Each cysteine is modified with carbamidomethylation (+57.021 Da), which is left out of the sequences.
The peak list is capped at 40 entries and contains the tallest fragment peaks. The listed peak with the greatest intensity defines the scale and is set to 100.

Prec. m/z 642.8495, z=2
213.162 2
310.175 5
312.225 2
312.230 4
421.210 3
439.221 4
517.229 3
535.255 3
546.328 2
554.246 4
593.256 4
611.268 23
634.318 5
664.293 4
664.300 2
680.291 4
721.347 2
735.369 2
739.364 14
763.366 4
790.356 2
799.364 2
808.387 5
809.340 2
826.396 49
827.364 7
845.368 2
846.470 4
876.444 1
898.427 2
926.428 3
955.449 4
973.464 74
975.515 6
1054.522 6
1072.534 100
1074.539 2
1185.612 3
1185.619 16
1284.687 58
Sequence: VIVFSKGDEYK - 0.99
Modifications: none; Formula: C60H93N13O18; Monoisotopic mass: 1283.6762 Da; Precursor error: +6.5 ppm; Protein: peptidylprolyl isomerase (D1632_09790, A0A3M7LFE4); Residues: 181-191; Observed mass: 1283.684 Da
Annotation: 213.162 is b2, 310.175 is y2, 312.230 is b3, 421.210 is y3-H2O, 439.221 is y3, 546.328 is b5, 554.246 is y4, 593.256 is y5-H2O, 611.268 is y5, 721.347 is y6-H2O, 739.364 is y6, 808.387 is y7-H2O, 826.396 is y7, 846.470 is b8, 955.449 is y8-H2O, 973.464 is y8, 975.515 is b9, 1054.522 is y9-H2O, 1072.534 is y9, 1185.612 is y10, 1284.687 is prec

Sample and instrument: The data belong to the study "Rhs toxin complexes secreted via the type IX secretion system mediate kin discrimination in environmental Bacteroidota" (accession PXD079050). This one is from Chryseobacterium nematophagum. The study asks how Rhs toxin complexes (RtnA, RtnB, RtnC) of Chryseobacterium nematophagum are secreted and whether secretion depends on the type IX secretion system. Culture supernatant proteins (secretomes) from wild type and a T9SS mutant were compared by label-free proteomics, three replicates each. The sample: material: culture supernatant (secreted proteins); time: overnight culture; extract: TCA precipitation. Enzyme: trypsin. Mass spectrometer used: timsTOF HT.